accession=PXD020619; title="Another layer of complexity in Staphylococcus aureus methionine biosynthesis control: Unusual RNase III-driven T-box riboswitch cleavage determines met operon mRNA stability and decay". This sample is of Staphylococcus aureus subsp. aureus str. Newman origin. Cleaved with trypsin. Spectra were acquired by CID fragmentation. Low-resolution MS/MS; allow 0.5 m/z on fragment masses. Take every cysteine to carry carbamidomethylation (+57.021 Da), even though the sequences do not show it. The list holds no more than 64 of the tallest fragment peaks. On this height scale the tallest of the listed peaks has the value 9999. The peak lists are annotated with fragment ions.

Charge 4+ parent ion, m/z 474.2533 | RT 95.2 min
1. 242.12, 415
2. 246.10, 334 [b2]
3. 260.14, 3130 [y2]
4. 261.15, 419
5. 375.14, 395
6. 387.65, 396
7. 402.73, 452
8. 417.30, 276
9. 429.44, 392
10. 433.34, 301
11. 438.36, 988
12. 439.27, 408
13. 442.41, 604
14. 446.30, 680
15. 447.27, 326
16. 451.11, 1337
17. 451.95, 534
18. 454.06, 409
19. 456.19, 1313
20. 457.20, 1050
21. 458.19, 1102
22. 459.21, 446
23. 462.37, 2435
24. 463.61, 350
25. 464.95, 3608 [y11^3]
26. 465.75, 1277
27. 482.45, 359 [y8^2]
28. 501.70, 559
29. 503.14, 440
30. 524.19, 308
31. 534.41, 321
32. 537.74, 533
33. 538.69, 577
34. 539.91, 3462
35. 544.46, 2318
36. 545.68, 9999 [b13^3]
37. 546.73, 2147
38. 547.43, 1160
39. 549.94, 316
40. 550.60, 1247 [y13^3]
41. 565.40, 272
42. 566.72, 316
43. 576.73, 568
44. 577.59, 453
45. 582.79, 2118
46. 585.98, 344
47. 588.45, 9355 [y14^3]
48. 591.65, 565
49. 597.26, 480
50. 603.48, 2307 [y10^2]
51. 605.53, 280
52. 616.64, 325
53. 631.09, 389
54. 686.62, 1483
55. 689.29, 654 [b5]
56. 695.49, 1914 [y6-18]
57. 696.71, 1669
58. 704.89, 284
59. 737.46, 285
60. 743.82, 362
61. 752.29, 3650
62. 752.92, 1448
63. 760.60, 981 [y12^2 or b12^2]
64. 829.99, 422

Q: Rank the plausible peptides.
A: MNEQWLEHLPLKDIK
Conf.: confident